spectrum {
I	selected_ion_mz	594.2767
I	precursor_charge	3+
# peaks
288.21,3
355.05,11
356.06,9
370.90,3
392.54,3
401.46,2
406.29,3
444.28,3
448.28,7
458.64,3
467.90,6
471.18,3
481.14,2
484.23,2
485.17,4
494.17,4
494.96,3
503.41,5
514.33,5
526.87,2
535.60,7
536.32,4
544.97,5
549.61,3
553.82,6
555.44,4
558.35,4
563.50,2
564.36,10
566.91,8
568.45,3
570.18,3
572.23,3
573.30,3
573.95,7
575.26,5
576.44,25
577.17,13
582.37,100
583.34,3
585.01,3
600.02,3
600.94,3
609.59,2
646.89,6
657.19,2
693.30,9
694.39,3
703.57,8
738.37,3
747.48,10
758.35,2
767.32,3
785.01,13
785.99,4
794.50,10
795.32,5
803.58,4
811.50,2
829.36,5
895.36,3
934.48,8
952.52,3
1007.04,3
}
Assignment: GHYLN[Deamidated]ATAGTTEEM[Oxidation]LR - probable
PTMs: deamidation on N5 and oxidation on M14
Error: -0.8 ppm
Explained intensity: 21%
Cleavages seen: 9 of 15
Neutral mass: 1779.808 Da
Peak identities: 288.21 (y2+); 471.18 (b4+); 564.36 (y4+); 657.19 (b6+); 693.30 (y5+); 694.39 (y5+ M+1); 747.48 (b14++); 758.35 (b7+); 785.01 (y14-H2O++); 794.50 (y6+); 795.32 (y6+ M+1); 829.36 (b8+); 895.36 (y7+); 934.48 (y8-H2O+); 952.52 (y8+)

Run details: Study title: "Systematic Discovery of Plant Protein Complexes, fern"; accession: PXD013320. Sample: Ceratopteris richardii. Experimental condition: run type: fraction series; material: frond extract; extract: native extract, size exclusion chromatography. The proteins underwent trypsin digestion. These spectra were measured on Orbitrap Fusion. Fragment m/z values are accurate only to about 0.5.